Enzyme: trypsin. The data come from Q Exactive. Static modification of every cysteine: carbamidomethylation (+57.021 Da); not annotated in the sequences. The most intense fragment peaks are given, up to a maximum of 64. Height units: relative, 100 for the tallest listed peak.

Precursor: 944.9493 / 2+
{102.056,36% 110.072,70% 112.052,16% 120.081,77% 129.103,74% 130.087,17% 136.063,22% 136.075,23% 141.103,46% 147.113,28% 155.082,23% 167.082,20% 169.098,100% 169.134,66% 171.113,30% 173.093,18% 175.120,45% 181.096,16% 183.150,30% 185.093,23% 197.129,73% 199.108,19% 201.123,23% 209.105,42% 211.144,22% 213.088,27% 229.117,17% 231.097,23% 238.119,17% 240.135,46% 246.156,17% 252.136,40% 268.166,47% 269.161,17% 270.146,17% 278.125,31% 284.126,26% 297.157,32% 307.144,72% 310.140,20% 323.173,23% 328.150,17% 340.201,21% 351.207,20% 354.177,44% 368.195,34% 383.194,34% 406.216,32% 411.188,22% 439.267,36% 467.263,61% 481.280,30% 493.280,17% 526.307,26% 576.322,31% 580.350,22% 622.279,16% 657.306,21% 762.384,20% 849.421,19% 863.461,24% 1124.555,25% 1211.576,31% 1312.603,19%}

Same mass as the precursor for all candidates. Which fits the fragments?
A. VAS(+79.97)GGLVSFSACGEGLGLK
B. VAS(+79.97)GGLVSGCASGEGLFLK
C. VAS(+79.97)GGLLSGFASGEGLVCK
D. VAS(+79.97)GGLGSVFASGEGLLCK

C, sequence VAS(+79.97)GGLLSGFASGEGLVCK. b and y ions matched in the spectrum: 2 for A, 2 for B, 9 for C and 3 for D.

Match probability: 99%
Peak annotations:
imm F 120.081
y1-H2O 129.103
y2 307.144
b6-H3PO4 467.263
b3-H3PO4 240.135
b5-H3PO4 354.177
imm E 102.056
b4-H3PO4 297.157
y3 406.216
y5 576.322
y12 1211.576
b2 171.113
y1 147.113
y11 1124.555
b7-H3PO4 580.350
y7 762.384
y8 849.421
y1-NH3 130.087